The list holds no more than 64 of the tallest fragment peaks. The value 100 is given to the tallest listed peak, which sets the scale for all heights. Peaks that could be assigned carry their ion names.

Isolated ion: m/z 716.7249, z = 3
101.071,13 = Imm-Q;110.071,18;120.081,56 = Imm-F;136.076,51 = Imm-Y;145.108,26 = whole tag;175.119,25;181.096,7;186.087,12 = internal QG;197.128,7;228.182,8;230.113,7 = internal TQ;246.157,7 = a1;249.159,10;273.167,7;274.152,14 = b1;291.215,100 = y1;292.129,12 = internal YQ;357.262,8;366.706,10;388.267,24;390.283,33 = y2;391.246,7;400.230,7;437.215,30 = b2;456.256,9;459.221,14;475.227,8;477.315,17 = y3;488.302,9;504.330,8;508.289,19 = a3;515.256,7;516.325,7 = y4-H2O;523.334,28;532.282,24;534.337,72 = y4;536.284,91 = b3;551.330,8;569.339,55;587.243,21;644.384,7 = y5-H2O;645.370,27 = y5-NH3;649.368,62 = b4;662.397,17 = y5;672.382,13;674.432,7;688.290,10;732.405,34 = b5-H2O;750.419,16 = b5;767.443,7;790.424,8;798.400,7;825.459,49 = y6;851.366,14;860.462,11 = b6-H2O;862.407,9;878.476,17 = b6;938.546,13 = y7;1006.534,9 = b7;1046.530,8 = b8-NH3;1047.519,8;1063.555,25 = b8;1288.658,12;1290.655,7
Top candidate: [+144.1021]-EYVLTQQGFIYQGSVK[+144.1021]
Match probability: 0.99
Alternative assignments: none
Theoretical neutral mass: 2147.1506 Da
Error: +1.0 ppm
Intensity explained: 67%
Cleavages seen: 15 of 15
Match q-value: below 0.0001
Protein: Protein-glutamine gamma-glutamyltransferase 2 (Tgm2, P21981)
Location: 158-173
Neutral mass: 2147.153 Da
Order not shown by the fragments: none

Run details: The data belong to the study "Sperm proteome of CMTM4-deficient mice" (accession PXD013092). Taxonomy: Mus musculus. Experimental condition: material: sperm; itraq mix: Cmtm4 knockout and wild type. The digesting enzyme was trypsin. Analysis was carried out on Q Exactive.